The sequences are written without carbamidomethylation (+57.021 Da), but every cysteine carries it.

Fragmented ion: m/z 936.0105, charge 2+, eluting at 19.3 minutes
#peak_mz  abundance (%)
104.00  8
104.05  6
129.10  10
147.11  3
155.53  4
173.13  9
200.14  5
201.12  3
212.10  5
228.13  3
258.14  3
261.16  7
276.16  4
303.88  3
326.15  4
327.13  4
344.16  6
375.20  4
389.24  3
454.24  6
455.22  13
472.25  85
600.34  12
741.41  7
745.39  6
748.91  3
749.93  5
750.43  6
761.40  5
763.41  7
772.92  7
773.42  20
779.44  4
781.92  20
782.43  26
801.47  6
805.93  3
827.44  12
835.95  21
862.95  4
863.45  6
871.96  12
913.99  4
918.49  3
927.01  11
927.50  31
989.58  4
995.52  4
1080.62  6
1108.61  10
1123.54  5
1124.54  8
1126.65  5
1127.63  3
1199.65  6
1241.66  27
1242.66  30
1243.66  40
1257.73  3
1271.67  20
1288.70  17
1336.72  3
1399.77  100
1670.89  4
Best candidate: TVPIREQGNIYKPNNK (99%)
Modifications: none
Formula: C82H135N25O25
Precursor mass error: +0.2 ppm
Matched intensity: 56%
Bond coverage: 8 of 15
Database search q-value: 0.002
Species: Homo sapiens
Neutral mass: 1870.006 Da
Assigned peaks:
y1-H2O: 129.10
y1: 147.11
a2: 173.13
NI-CO internal: 200.14
b2: 201.12
PN internal: 212.10
NI internal: 228.13
y2: 261.16
PNN internal: 326.15
y3: 375.20
y4-H2O: 454.24
y4-NH3: 455.22
y4: 472.25
y5: 600.34
b13(2+): 748.91
y6: 763.41
b14(2+): 805.93
y14-NH3(2+): 827.44
y14(2+): 835.95
b15(2+): 862.95
b15(2+) iso1: 863.45
precursor-H2O(2+): 927.01
precursor-NH3(2+): 927.50
b9: 995.52
a10: 1080.62
b10: 1108.61
b11: 1271.67
b12: 1399.77
y14: 1670.89

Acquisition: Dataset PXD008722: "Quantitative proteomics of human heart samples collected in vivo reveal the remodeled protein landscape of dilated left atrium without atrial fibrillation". Species sampled: Homo sapiens. Conditions of this sample: material: right atrium biopsy; clinical group: mitral valve regurgitation; fraction: 1. Digestion of the proteins employed trypsin. Instrument and fragmentation method: Q Exactive, HCD.